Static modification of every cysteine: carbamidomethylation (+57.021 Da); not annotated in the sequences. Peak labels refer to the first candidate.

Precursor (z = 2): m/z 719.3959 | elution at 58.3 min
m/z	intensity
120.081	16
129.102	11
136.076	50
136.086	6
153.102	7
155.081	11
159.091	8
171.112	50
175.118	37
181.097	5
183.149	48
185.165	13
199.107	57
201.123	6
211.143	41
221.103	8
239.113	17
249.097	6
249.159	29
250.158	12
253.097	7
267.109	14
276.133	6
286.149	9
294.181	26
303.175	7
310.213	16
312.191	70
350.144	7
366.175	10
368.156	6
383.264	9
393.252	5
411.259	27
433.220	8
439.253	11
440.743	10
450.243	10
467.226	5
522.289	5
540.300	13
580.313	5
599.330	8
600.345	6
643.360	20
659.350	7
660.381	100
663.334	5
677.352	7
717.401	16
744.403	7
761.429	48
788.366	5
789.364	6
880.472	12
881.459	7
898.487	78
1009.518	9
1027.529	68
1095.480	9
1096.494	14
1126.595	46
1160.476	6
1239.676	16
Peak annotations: {"y1 +R": 175.118, "y2 +Q": 303.175, "y3 +F": 450.243, "y5 +PL": 660.381, "y6 +T": 761.429, "y7 +H": 898.487, "y8 +E": 1027.529, "y9 +V": 1126.595, "y10 +I": 1239.676, "b2 +TP": 199.107, "b3 +I": 312.191, "b4 +V": 411.259, "b5 +E": 540.300, "y2-17": 286.149, "y3-17": 433.220, "y5-17": 643.360, "y6-17": 744.403, "y7-18": 880.472, "y7-17": 881.459, "y7-18^2+": 440.743, "y8-18": 1009.518, "b2-18": 181.097, "b3-18": 294.181, "b4-18": 393.252, "b5-18": 522.289, "b6-18": 659.350, "a2": 171.112, "a4": 383.264, "internal PI-28": 183.149, "internal PI": 211.143, "internal HT-18": 221.103, "internal HT": 239.113, "internal EH-18": 249.097, "internal EH": 267.109, "internal FQ": 276.133, "internal PIV": 310.213, "internal EHT-18": 350.144, "internal VEH": 366.175, "internal EHT": 368.156, "internal PIVE": 439.253, "internal VEHT": 467.226, "F immonium": 120.081}
Possible sequences:
  TPIVEHTPLFQR (high)
Modified residues: none
Elemental formula: C66H104N18O18
Precursor error: -0.2 ppm
Matched intensity: 80%
Bonds covered: 9 of 11
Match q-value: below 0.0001
Neutral mass: 1436.777 Da

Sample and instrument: Species in the dataset: Candida albicans and Proteus mirabilis HI4320. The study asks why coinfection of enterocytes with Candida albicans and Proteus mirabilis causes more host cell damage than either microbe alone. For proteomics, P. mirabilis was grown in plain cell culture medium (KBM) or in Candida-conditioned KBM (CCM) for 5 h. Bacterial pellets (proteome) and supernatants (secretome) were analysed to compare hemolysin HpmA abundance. Conditions of this sample: strain: HI4320; medium: KBM cell culture medium; treatment: none (unconditioned medium); time: 5 h. Proteins were proteolysed with trypsin. Tandem mass spectra were obtained on Q Exactive HF.